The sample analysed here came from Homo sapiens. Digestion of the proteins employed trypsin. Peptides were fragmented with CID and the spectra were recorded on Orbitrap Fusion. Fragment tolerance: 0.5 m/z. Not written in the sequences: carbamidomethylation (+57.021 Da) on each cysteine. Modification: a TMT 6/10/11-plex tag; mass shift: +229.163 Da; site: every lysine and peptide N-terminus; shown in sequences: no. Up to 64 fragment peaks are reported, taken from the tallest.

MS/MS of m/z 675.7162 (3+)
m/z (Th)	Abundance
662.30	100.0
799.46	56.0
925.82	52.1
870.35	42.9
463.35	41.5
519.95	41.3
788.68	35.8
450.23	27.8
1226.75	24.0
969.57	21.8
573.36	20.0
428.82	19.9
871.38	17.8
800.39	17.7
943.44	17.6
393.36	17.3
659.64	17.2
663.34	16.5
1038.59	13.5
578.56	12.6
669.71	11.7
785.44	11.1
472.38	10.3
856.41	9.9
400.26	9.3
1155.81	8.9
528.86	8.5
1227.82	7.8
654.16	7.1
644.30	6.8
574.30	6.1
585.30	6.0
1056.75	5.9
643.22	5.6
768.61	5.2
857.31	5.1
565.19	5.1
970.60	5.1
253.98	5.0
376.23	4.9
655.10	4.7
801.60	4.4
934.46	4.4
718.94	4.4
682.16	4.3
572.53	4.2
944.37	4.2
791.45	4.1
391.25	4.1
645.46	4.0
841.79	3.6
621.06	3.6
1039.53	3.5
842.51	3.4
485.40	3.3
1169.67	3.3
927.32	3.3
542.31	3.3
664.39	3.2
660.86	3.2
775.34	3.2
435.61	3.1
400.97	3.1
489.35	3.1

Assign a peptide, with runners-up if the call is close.
ITEVLASLVAHPDFQR
Confidence: near certain, 99%
Lower-ranked matches: nothing close

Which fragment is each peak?
662.30 (y5), 799.46 (y6), 925.82 (b15^2), 870.35 (y7), 519.95 (b8-18^2), 788.68 (b13^2), 450.23 (y3), 1226.75 (b10), 969.57 (y8), 573.36 (b3), 428.82 (b6^2), 871.38 (y7 13C), 800.39 (y6 13C), 943.44 (b7), 393.36 (b5^2), 663.34 (y5 13C), 1038.59 (b8-18), 578.56 (b9^2), 669.71 (precursor-18^3), 785.44 (b5), 472.38 (b7^2), 856.41 (b6), 400.26 (y6^2), 1155.81 (b9), 528.86 (b8^2), 1227.82 (b10 13C), 574.30 (b3 13C), 585.30 (y10^2), 1056.75 (b8), 857.31 (b6 13C), 565.19 (y4), 970.60 (y8 13C), 944.37 (b7 13C), 791.45 (y14^2), 1039.53 (b8-18 13C), 485.40 (y8^2), 1169.67 (y10)

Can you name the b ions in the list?
b3, b5, b6, b7, b8, b9, b10, b13 and b15.

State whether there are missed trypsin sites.
Missed cleavages: none.